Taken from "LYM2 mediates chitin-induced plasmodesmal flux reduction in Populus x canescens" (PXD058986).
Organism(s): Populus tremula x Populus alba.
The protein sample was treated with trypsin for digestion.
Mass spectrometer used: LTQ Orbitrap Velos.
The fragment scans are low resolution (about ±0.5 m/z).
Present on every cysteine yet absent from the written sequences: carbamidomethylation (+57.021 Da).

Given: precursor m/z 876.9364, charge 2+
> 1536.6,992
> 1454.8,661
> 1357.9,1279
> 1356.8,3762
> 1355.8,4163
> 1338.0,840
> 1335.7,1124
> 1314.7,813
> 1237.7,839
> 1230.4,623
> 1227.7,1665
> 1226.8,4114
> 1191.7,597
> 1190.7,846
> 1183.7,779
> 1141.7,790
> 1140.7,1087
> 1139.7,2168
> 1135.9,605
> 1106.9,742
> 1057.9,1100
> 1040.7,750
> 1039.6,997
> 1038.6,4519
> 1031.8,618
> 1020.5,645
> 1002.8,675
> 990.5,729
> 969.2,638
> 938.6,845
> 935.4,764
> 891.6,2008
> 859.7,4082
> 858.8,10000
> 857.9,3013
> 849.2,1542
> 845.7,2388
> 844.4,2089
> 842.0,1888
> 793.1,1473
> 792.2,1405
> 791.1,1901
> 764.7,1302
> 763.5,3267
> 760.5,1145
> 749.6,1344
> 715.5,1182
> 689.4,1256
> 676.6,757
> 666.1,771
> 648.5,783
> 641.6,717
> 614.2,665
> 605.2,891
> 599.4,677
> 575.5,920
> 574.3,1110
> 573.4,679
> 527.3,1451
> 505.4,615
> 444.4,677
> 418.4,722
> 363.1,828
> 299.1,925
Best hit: LNAVESTFQDTESIAK
Match confidence: 99%
Elemental formula: C75H121N19O29 | Calculated monoisotopic mass: 1751.8578 Da | Error: +0.3 ppm | Intensity explained: 38% | Bonds covered: 9 of 15 | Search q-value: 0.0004 | Residues whose order the peaks leave open: L1-A3, T11-E12, S13-K16
Fragment ions:
mz,ion
1038.6,y9
1355.8,y12
1226.8,y11
1356.8,y12 13C
763.5,y7
1139.7,y10
891.6,y8
1227.7,y11 13C
527.3,b5
764.7,y7 13C
715.5,b7
1335.7,b12
1140.7,y10 13C
1039.6,y9 13C
648.5,y6
418.4,y4
614.2,y11^2
1454.8,y13
1020.5,y9-H2O